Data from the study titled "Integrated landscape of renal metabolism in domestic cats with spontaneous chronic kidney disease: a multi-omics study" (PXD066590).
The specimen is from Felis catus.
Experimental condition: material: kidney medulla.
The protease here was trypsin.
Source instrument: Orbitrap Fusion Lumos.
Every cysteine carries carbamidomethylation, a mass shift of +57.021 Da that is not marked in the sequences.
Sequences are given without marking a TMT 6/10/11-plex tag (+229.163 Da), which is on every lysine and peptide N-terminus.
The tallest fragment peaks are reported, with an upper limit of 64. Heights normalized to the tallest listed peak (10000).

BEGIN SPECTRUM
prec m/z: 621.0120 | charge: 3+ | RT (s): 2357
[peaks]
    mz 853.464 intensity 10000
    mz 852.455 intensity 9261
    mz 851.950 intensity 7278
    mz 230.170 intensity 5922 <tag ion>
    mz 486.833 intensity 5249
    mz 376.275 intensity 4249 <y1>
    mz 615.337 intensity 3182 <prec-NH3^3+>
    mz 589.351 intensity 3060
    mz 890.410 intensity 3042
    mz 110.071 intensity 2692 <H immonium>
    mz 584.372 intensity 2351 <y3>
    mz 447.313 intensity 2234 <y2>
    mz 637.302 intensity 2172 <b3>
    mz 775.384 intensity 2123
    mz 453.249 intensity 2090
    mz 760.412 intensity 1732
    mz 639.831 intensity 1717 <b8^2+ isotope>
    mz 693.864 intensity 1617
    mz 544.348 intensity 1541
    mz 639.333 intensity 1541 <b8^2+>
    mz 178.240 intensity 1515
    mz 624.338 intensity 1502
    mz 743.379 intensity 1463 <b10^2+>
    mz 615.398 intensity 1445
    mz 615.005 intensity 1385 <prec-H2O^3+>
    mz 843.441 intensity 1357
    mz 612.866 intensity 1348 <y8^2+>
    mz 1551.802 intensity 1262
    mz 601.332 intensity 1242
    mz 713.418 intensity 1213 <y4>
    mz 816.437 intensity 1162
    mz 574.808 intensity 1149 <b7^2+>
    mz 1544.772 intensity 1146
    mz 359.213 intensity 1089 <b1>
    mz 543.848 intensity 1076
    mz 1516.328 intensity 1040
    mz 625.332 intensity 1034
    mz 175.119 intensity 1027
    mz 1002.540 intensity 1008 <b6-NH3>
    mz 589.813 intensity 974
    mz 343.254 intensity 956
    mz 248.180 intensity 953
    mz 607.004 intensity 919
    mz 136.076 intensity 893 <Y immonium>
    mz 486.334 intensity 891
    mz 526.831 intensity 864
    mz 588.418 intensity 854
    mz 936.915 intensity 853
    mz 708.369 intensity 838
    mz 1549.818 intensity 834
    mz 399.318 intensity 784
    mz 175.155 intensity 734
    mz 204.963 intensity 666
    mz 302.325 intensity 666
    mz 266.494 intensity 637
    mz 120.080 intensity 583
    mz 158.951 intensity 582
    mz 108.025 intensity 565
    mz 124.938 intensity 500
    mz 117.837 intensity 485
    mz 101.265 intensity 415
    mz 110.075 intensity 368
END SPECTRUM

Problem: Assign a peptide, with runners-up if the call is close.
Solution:
1. EYDRLLEEHAK - 99%

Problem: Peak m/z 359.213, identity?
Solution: The ion b1 accounts for m/z 359.213: the first residue (E), charge 1+.

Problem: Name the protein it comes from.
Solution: B-cell receptor-associated protein (BCAP31, A0ABI7VTQ7), residues 339 to 349.

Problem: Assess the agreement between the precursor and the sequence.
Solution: The m/z should be 621.0122 in theory, so the error is -0.3 ppm.

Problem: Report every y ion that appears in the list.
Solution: y1, y2, y3, y4 and y8.